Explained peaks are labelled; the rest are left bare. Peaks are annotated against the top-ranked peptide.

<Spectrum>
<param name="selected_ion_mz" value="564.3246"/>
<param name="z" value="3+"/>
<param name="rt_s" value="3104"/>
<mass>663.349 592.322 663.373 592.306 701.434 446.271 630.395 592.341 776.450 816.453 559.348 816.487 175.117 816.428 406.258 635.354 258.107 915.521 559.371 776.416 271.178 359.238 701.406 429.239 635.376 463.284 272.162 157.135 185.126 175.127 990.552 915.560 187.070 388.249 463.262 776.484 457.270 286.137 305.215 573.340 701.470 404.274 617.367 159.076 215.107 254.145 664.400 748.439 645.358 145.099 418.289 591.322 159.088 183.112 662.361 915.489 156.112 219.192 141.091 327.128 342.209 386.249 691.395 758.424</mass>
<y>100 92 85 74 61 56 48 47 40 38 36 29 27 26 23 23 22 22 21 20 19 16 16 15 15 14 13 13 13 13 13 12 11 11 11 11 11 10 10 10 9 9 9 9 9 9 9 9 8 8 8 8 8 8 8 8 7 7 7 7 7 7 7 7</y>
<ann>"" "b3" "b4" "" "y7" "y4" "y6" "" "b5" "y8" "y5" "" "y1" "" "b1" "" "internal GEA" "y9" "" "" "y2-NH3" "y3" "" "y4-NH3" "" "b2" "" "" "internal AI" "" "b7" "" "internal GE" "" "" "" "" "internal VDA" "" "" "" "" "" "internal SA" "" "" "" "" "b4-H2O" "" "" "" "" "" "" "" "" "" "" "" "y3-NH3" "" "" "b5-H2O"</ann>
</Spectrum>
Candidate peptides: {"(+304.21)-TGEAIVDAALSALR": "very strong, 99%"}
Mods: an iTRAQ 8-plex tag on the N-terminus; Formula: C66[13C]7H127N20[15N]O24; Backbone bonds with an ion: 12 of 13; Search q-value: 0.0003; From protein: Protein disulfide-isomerase A6 (PDIA6, A0ABI7X3W3); Protein's organism: Felis catus; Precursor neutral mass: 1689.952 Da; Residues whose order the peaks leave open: A12-L13

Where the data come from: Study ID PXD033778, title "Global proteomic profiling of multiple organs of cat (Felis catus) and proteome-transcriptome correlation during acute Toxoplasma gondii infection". The sample originates from Felis catus. Sample details: time: 7 days post-infection. Cleavage enzyme: trypsin. Acquisition was done on TripleTOF 5600.